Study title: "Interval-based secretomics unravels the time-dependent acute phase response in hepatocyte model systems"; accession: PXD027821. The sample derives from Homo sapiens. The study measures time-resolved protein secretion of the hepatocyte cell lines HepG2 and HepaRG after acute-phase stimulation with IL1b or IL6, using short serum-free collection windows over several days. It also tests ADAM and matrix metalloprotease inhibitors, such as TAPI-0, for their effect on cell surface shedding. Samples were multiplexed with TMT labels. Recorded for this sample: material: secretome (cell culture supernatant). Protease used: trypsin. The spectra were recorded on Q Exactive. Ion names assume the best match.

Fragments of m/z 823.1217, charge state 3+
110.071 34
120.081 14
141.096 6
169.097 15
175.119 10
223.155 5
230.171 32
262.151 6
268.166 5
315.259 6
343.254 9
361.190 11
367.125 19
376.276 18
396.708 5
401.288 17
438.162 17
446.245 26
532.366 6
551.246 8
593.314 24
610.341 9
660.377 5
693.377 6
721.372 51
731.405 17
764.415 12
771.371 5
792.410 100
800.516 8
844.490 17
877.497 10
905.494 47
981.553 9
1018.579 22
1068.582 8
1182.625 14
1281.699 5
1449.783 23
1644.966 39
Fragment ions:
- 175.119: y1
- 401.288: y3
- 731.405: y6
- 844.490: y7
- 981.553: y8
- 1068.582: y9
- 1182.625: y10
- 1281.699: y11
- 1449.783: y13
- 446.245: b2
- 593.314: b3
- 721.372: b4
- 792.410: b5
- 905.494: b6
- 1018.579: b7
- 693.377: a4
- 764.415: a5
- 877.497: a6
- 169.097: PA internal
- 268.166: PAV internal
- 110.071: immonium H
- 120.081: immonium F
- 230.171: intact tag
First choice: (tmt)-SEFQAIIPAVNSHIQSDLLR
P(correct): 99%
Modifications: a TMT 6/10/11-plex tag on the N-terminus
Calculated monoisotopic mass: 2466.3434 Da
Error: -0.0 ppm
Intensity explained: 74%
Bonds covered: 14 of 19
Organism: Homo sapiens
Measured neutral mass: 2466.343 Da